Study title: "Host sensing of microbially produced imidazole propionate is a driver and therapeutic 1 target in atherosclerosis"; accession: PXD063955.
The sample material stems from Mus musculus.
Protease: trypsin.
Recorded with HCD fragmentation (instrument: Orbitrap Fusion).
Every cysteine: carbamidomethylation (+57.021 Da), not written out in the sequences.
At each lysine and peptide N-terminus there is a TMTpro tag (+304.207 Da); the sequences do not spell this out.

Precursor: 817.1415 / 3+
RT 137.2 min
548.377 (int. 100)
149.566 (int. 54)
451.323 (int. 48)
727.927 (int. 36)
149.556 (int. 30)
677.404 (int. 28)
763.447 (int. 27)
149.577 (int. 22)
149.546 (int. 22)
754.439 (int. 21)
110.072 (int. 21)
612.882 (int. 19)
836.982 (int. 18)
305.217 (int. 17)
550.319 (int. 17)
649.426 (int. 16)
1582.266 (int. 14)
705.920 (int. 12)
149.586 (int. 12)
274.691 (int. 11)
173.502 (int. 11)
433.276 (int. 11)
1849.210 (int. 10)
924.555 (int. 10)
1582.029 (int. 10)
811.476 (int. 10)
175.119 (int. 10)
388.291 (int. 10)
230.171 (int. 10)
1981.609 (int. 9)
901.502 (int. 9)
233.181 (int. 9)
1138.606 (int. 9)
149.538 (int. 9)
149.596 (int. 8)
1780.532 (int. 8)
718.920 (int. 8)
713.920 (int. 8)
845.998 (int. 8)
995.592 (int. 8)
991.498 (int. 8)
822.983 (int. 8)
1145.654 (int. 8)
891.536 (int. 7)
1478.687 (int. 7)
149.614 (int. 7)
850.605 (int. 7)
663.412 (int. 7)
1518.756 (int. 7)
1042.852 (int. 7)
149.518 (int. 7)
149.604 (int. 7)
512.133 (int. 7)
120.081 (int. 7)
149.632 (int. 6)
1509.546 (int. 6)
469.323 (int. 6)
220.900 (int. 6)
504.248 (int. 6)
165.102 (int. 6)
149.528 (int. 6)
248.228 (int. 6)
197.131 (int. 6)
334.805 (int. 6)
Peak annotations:
120.081  Imm-F
274.691  y2^2
305.217  whole tag
451.323  y1
469.323  b3^2
548.377  y2
612.882  b6^2
649.426  y3
677.404  b7^2
718.920  b8-H2O^2
727.927  b8^2
754.439  b9-H2O^2
763.447  b9^2
811.476  prec-NH3^3
836.982  b10^2
850.605  b2
924.555  y5
995.592  y6
Peptide matches:
* KLSSAEETAFQTPK | firm, 99%
Formula: C91[13C]21H184N20[15N]6O33
Precursor mass error: -0.8 ppm
Explained intensity: 45%
Bonds covered: 10 of 13
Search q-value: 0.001
Species: Mus musculus
Neutral mass: 2448.403 Da